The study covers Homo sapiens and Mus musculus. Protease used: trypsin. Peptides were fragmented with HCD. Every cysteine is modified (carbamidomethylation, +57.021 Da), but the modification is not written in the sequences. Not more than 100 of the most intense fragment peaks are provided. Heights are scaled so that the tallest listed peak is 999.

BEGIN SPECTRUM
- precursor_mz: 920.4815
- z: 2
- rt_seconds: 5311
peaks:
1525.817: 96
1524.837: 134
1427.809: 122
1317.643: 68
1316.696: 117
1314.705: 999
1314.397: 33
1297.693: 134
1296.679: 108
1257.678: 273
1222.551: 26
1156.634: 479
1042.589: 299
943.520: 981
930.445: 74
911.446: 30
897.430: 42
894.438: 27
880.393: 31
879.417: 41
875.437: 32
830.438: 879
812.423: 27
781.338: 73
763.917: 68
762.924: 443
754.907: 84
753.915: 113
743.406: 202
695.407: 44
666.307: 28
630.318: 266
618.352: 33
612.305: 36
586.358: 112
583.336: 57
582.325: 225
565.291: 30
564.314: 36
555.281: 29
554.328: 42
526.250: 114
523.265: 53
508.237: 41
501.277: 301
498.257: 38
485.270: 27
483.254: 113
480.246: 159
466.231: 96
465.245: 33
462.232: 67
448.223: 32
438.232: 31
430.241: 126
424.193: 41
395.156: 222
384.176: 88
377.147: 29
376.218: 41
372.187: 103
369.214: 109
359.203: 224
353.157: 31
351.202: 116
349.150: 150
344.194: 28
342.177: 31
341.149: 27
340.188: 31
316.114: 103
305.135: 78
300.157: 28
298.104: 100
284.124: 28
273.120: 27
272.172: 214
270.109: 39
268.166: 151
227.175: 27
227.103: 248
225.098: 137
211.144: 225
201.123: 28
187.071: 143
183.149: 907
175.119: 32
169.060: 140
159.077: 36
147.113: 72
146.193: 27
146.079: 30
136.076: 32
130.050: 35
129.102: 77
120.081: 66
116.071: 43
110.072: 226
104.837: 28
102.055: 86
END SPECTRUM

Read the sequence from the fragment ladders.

Precursor m/z = 920.4815, charge = 2+, neutral mass = 1838.948 Da.

y series, reading in from the C-terminus, initial value water plus a proton (19.018):
y1 175.119: +156.101 = R
y2 272.172: +97.053 = P
y3 359.203: +87.031 = S
y4 430.241: +71.038 = A
y5 501.277: +71.036 = A
y6 630.318: +129.041 = E
y7 743.406: +113.088 = L/I
y8 830.438: +87.032 = S
y9 943.520: +113.082 = L/I
y10 1042.589: +99.069 = V
y11 1156.634: +114.045 = N
y12 1257.678: +101.044 = T
y13 1314.705: +57.027 = G
y15 1524.837: +210.132 = a gap that may be L/I + P (this step gives no order)
Last y -> MH+ (whole peptide): 315.12 = a gap that may be E + W (this step gives no order)

b fragments, read from the N-terminus, starting with one proton (1.007):
b? 187.071: +186.064 = a gap that may be W, or A + D, or E + G (this step gives no order)
b? 316.114: +129.043 = E
b? 526.250: +210.136 = a gap that may be L/I + P (this step gives no order)
b? 897.430: +371.180 = residues left unassigned

The steps fix {186.064}E{210.136}GTNVLSLEAASPR, where a mass stands for residues that they leave open. I and L are not distinguished.

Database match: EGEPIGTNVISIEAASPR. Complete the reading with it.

186.064 = EG (calculated 186.064)
210.136 = PI (calculated 210.137)
Whole peptide: calculated 1838.937 Da, measured 1838.948.

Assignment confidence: probable
Assigned peaks:
| m/z | ion |
|---|---|
| 1314.705 | y13 |
| 943.520 | y9 |
| 183.149 | int(PI-CO) |
| 830.438 | y8 |
| 1156.634 | y11 |
| 762.924 | y15²⁺ |
| 501.277 | y5 |
| 1042.589 | y10 |
| 1257.678 | y12 |
| 630.318 | y6 |
| 227.103 | int(EP) |
| 211.144 | int(PI) |
| 582.325 | int(PIGTNV) |
| 359.203 | y3 |
| 395.156 | b4-H2O |
| 272.172 | y2 |
| 743.406 | y7 |
| 268.166 | int(PIG) |
| 187.071 | b2 |
| 169.060 | b2-H2O |
| 1524.837 | y15 |
| 1297.693 | y13-H2O+i |
| 430.241 | y4 |
| 526.250 | b5 |
| 483.254 | int(PIGTN) |
| 753.915 | y15-H2O²⁺ |
| 369.214 | int(PIGT) |
| 1296.679 | y13-H2O |
| 316.114 | b3 |
| 372.187 | int(GTNV) |
| 298.104 | b3-H2O |
| 102.055 | a1 |
| 781.338 | b8-NH3 |
| 897.430 | b9 |
| 508.237 | b5-H2O |
| 879.417 | b9-H2O |
| 498.257 | a5 |
| 159.077 | a2 |
| 612.305 | y6-H2O |
| 175.119 | y1 |
| 342.177 | y3-NH3 |
| 340.188 | int(EPI) |
| 284.124 | int(GEP) |
| 666.307 | b7-H2O |
| 201.123 | int(IS) |
| 273.120 | int(GTN) |
| 812.423 | y8-H2O |
Likely also present: HSQAVEELAEQLEQTK [z=2] - y1 147.113, b2 225.098, b3 353.157, y3 376.218, b4 424.193, b5 523.265, b8 894.438